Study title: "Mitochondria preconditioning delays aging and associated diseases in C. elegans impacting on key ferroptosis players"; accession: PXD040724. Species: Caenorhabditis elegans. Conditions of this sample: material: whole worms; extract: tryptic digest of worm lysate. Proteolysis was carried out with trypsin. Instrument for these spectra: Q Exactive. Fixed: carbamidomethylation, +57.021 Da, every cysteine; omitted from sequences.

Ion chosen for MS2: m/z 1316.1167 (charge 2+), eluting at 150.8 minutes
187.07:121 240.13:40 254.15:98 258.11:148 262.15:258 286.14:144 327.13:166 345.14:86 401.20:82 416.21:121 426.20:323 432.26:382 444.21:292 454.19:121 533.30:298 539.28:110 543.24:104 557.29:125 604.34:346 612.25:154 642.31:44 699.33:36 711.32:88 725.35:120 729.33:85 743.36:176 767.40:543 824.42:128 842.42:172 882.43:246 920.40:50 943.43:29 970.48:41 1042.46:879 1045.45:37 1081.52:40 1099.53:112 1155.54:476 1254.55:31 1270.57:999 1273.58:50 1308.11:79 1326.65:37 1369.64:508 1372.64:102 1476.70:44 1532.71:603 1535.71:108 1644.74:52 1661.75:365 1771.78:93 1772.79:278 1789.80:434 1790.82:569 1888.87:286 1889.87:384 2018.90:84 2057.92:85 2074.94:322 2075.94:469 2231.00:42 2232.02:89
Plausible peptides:
- ISAEGVGEVQEYVDICDYATGLSR [99%]
Calculated mass: 2630.2170 Da | Mass error: +0.7 ppm | Bonds covered: 16 of 23 | Source protein: Putative aldehyde dehydrogenase family 7 member A1 homolog (alh-9, P46562) | Residues whose order the peaks leave open: I1-E4, G5-V6, G7-E8, G21-L22, S23-R24
Labelled peaks: int(EG) (187.07) | b3-H2O (254.15) | int(QE) (258.11) | y2 (262.15) | int(EGV) (286.14) | int(SAEG) (345.14) | b4 (401.20) | y4 (432.26) | y5 (533.30) | b6-H2O (539.28) | b6 (557.29) | y6 (604.34) | b8-H2O (725.35) | b8 (743.36) | y7 (767.40) | b9-H2O (824.42) | b9 (842.42) | y8 (882.43) | b10 (970.48) | y9 (1042.46) | b11-H2O (1081.52) | b11 (1099.53) | y10 (1155.54) | y11 (1270.57) | y12 (1369.64) | y13 (1532.71) | y14 (1661.75) | y15-H2O (1771.78) | y15-NH3 (1772.79) | y15 (1789.80) | y16 (1888.87) | y16 M+1 (1889.87) | y18-NH3 (2057.92) | y18 (2074.94) | y18 M+1 (2075.94)